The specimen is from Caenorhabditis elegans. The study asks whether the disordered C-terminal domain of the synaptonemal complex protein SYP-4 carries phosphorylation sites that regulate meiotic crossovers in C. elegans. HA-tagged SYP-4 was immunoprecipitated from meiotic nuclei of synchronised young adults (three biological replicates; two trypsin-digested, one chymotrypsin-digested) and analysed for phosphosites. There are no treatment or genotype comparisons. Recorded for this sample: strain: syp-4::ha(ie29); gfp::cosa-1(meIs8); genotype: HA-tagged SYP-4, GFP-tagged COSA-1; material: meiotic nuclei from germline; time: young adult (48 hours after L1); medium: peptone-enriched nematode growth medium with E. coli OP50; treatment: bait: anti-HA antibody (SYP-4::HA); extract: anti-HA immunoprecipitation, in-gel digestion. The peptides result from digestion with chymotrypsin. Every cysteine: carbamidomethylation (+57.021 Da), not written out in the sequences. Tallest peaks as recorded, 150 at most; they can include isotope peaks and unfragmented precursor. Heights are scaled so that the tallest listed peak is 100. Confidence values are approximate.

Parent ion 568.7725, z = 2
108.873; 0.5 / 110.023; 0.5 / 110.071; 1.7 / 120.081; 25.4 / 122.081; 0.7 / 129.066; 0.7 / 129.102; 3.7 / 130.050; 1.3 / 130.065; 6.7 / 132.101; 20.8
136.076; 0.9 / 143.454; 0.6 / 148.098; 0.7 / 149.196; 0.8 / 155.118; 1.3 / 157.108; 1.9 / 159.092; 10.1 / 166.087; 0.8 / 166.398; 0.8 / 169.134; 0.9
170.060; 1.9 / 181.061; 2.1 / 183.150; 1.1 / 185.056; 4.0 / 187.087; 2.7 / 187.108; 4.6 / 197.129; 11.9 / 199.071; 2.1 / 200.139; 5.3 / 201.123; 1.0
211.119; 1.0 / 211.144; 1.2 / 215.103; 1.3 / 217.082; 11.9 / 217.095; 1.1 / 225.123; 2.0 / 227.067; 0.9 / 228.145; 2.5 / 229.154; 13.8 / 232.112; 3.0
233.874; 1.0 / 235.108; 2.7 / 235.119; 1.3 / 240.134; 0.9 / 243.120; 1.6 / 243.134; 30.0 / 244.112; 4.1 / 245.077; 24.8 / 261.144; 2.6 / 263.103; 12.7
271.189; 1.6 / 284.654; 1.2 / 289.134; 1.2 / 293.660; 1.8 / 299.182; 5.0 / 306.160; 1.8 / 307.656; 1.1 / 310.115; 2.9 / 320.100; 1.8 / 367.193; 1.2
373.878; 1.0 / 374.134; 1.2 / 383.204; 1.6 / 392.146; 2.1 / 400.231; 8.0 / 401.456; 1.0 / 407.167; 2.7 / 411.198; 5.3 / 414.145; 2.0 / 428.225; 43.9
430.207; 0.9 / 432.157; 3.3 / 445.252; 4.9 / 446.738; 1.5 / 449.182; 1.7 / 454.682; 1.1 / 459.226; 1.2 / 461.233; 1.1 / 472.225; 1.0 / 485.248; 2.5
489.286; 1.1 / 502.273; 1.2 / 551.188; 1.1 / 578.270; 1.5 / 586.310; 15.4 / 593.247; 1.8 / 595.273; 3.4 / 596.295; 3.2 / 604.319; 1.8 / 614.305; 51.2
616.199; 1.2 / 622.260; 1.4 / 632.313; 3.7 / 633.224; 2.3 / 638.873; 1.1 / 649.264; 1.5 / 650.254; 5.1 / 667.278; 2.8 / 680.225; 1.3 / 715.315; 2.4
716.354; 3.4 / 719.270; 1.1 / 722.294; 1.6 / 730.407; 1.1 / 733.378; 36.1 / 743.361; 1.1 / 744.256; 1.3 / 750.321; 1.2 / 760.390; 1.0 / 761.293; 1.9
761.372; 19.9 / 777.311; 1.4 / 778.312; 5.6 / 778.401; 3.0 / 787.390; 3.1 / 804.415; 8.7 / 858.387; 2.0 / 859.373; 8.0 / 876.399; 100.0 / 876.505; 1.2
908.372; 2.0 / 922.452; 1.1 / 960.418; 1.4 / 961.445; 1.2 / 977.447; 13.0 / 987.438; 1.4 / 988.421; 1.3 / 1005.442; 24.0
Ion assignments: y1 (132.101); y2 (261.144); b2 (228.145); b3 (299.182); b4 (428.225); b5 (614.305); b5²⁺ (307.656); b6 (761.372); b7 (876.399); b8 (1005.442); y2-H2O (243.134); b2-NH3 (211.119); b4-NH3 (411.198); b5-H2O (596.295); b6-H2O (743.361); b7-H2O (858.387); b7-NH3 (859.373); b8-H2O (987.438); b8-NH3 (988.421); a3 (271.189); a4 (400.231); a5 (586.310); a6 (733.378); a8 (977.447); DE-CO internal (217.082); DE-H2O internal (227.067); FD-CO internal (235.108); DE internal (245.077); FD internal (263.103); FDE-H2O internal (374.134); FDE internal (392.146); WFD internal (449.182); imm. F (120.081); imm. W (159.092)
Matches: {"RAAEWFDEL": "almost certain, 99%"}
PTMs: none; Chemical formula: C52H73N13O16; Calculated mass: 1135.5298 Da; Error: +0.5 ppm; Matched intensity: 70%; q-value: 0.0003; Protein: Glucosidase 2 subunit beta (CELE_ZK1307.8, G5EC87); Protein positions: 218-226; Taxon: Caenorhabditis elegans; Precursor neutral mass: 1135.530 Da; Residues the ladder does not order: R1-A2